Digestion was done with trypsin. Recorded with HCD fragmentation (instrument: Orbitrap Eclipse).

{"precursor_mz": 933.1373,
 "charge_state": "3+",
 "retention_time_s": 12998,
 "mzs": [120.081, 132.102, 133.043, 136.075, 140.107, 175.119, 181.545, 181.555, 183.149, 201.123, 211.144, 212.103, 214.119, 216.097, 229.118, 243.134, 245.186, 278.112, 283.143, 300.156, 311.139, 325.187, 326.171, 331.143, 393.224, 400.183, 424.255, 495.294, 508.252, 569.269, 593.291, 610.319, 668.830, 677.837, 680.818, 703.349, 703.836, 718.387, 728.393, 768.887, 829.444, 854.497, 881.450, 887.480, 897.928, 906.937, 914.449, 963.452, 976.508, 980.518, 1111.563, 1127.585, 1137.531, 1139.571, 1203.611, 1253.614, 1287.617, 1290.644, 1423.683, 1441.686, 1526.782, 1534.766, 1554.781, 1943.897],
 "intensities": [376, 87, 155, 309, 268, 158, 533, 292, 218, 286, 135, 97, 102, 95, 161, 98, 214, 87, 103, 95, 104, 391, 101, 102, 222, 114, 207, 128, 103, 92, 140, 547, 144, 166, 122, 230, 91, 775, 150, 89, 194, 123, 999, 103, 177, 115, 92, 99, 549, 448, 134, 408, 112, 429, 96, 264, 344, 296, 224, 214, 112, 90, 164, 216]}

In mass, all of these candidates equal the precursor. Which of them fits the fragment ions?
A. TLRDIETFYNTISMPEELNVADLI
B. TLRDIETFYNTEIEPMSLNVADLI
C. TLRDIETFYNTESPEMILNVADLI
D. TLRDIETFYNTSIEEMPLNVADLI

D

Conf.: 0.99
Annotated peaks:
* 120.081 = immonium F
* 132.102 = y1
* 136.075 = immonium Y
* 245.186 = y2
* 300.156 = internal-ADL
* 325.187 = internal-PLN
* 400.183 = internal-NVAD
* 424.255 = internal-PLNV
* 495.294 = internal-PLNVA
* 610.319 = internal-PLNVAD
* 668.830 = b11-H2O^2+
* 677.837 = b11^2+
* 728.393 = b6
* 768.887 = b13-H2O^2+
* 829.444 = b7
* 854.497 = y8
* 897.928 = b15-H2O^2+
* 906.937 = b15^2+
* 963.452 = b16-H2O^2+
* 976.508 = b8
* 1139.571 = b9
* 1253.614 = b10
* 1423.683 = b12-H2O
* 1441.686 = b12
* 1526.782 = y14-H2O
* 1554.781 = b13
* 1943.897 = b16
Likely co-fragmented peptide: YFAGNLASGGAAGATSLC[Carbamidomethyl]FVYPLDFAR/3 at m/z 932.79, with y1 175.119, b2 311.139, y3 393.224, y4 508.252, y6 718.387, y7 881.450, y8 980.518, y9 1127.585, b13 1137.531, y10 1287.617